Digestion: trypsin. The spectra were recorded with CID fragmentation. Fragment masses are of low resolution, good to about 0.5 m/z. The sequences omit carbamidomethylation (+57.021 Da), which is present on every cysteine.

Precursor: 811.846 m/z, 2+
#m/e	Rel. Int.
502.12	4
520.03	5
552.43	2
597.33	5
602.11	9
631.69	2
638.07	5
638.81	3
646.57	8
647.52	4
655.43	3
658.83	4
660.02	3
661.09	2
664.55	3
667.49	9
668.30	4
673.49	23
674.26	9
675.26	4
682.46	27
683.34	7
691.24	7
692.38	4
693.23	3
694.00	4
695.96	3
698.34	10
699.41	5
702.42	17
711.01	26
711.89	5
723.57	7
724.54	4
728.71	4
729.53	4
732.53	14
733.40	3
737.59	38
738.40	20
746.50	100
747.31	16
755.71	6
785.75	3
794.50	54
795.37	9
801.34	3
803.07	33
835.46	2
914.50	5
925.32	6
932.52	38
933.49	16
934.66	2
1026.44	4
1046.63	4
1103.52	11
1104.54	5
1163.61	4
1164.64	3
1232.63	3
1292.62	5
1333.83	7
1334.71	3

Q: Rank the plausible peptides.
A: CETEGNPHTHEAGAL - high

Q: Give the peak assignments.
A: 502.12 = b4-H2O+, 597.33 = y6+, 667.49 = y13++, 682.46 = b12++, 691.24 = b6+, 698.34 = y7+, 699.41 = y7+ isotope, 711.01 = b13++, 746.50 = b14++, 803.07 = prec-H2O++, 835.46 = y8+, 914.50 = y9-H2O+, 925.32 = b8+, 932.52 = y9+, 933.49 = y9+ isotope, 1026.44 = b9+, 1046.63 = y10+, 1103.52 = y11+, 1104.54 = y11+ isotope, 1163.61 = b10+, 1164.64 = b10+ isotope, 1232.63 = y12+, 1292.62 = b11+

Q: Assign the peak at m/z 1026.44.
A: The peak at m/z 1026.44 comes from b9+, that is, the first 9 residues (CETEGNPHT), charge 1+.

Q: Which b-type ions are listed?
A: b6, b8, b9, b10, b11, b12, b13 and b14.

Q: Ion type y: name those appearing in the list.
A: y6, y7, y8, y9, y10, y11, y12 and y13.

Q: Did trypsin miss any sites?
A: There are none.